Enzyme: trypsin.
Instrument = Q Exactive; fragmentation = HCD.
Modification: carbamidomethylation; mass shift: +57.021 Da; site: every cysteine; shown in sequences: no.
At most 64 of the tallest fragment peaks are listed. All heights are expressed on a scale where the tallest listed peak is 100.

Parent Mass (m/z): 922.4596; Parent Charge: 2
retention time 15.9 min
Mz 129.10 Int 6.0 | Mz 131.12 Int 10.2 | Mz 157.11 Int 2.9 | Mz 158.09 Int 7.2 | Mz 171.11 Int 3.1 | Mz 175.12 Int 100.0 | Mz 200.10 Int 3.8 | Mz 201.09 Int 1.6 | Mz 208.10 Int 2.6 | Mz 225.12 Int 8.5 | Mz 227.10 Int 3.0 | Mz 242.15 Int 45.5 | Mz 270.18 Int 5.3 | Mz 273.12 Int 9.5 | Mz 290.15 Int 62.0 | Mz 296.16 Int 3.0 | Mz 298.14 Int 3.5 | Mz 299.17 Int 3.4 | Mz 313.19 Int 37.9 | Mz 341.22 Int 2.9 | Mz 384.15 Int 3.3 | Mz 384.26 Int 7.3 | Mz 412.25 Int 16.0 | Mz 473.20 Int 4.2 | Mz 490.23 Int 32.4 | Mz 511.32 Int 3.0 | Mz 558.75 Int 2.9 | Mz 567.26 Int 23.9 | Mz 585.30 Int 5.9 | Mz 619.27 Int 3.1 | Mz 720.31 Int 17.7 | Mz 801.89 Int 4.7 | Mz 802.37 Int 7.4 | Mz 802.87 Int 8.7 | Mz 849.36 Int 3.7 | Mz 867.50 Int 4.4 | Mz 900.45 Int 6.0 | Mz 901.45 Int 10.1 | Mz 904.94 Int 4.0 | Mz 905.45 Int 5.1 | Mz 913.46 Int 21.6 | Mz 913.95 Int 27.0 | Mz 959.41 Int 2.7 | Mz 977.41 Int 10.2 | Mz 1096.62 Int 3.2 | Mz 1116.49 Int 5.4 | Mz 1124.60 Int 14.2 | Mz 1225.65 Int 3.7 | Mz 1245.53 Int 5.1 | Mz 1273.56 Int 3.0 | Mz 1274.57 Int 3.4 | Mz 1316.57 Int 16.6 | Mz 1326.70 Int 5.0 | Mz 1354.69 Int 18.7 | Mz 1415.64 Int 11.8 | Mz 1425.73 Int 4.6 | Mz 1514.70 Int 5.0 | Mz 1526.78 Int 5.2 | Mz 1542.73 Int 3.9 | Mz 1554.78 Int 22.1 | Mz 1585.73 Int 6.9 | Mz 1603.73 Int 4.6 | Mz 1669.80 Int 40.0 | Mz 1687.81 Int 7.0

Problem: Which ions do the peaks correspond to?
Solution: y1 (175.12), y2 (290.15), y4 (490.23), y5 (619.27), y6 (720.31), y7 (849.36), y8 (977.41), y9++ (567.26), y14++ (801.89), b2 (242.15), b3 (313.19), b4 (412.25), b5 (511.32), b8 (867.50), b10 (1124.60), b11 (1225.65), b12 (1354.69), b13 (1425.73), b14 (1554.78), b15 (1669.80), y1-H2O (157.11), y1-NH3 (158.09), y2-NH3 (273.12), y4-NH3 (473.20), y8-H2O (959.41), y9-NH3 (1116.49), y9-NH3++ (558.75), y10-NH3 (1245.53), y11-NH3 (1316.57), y12-NH3 (1415.64), y13-NH3 (1514.70), y14-NH3 (1585.73), b2-NH3 (225.12), b3-NH3 (296.16), a4 (384.26), a10 (1096.62), a12 (1326.70), a14 (1526.78), precursor-H2O++ (913.46), precursor-NH3++ (913.95), int(AV) (171.11), int(QA) (200.10), int(AE) (201.09), int(AVV) (270.18), int(QAV) (299.17), int(AVVA) (341.22)

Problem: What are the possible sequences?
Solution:
1) LQAVVAERQETEAEDR	99%